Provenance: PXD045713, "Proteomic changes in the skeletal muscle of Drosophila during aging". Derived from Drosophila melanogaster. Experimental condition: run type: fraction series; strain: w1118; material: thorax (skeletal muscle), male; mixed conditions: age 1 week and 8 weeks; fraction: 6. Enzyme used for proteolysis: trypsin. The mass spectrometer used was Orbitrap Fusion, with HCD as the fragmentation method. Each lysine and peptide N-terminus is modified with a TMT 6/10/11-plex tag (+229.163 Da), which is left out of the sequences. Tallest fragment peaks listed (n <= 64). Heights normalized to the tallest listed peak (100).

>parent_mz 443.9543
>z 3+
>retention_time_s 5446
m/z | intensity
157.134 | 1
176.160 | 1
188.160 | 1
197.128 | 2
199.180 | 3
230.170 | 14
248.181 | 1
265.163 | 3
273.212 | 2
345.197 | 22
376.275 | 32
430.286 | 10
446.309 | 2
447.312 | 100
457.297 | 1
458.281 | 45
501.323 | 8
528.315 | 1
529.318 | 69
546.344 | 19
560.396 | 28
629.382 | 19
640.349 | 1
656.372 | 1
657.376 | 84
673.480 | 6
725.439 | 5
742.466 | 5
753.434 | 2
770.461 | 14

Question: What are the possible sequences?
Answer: DLAQLIAK (confidence 99%)

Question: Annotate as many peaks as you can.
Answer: y2 at 447.312, b4 at 657.376, b3 at 529.318, b2 at 458.281, y1 at 376.275, y3 at 560.396, b1 at 345.197, a4 at 629.382, tag ion at 230.170, b5 at 770.461, a2 at 430.286, a3 at 501.323, y4 at 673.480, a5 at 742.466, b5-NH3 at 753.434, b4-NH3 at 640.349